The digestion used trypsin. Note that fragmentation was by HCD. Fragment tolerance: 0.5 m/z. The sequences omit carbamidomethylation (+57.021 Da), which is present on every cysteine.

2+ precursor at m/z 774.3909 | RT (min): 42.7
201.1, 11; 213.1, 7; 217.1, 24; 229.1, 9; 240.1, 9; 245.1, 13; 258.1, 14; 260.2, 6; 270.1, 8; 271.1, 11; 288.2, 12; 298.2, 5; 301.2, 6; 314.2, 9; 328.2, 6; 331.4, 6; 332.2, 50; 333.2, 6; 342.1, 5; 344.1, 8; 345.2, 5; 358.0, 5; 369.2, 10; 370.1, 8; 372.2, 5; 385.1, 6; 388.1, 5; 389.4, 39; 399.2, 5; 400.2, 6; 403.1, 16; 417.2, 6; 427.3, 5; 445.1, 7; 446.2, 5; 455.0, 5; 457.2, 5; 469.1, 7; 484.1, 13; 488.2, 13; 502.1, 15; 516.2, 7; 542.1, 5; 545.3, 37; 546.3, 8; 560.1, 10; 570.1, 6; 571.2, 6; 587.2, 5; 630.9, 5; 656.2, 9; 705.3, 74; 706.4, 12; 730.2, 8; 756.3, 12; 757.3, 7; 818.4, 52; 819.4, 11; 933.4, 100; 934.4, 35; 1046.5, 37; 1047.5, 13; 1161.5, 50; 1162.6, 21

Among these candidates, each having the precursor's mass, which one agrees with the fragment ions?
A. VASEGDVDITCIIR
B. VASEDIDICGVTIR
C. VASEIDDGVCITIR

B, sequence VASEDIDICGVTIR. In terms of matched b and y ions, the counts are 4 for A, 12 for B and 9 for C.

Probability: 99%
Fragment assignments:
y2 +IR	288.2
y3 +T	389.4
y4 +V	488.2
y5 +G	545.3
y6 +C	705.3
y7 +I	818.4
y8 +D	933.4
y9 +I	1046.5
y10 +D	1161.5
b3 +VAS	258.1
b5 +ED	502.1
b7 +ID	730.2
y2-H2O	270.1
y2-NH3	271.1
y3-NH3	372.2
b3-H2O	240.1
b4-H2O	369.2
b5-H2O	484.1
a6	587.2
y5 iso1	546.3
y6 iso1	706.4
y7 iso1	819.4
y8 iso1	934.4
y9 iso1	1047.5
y10 iso1	1162.6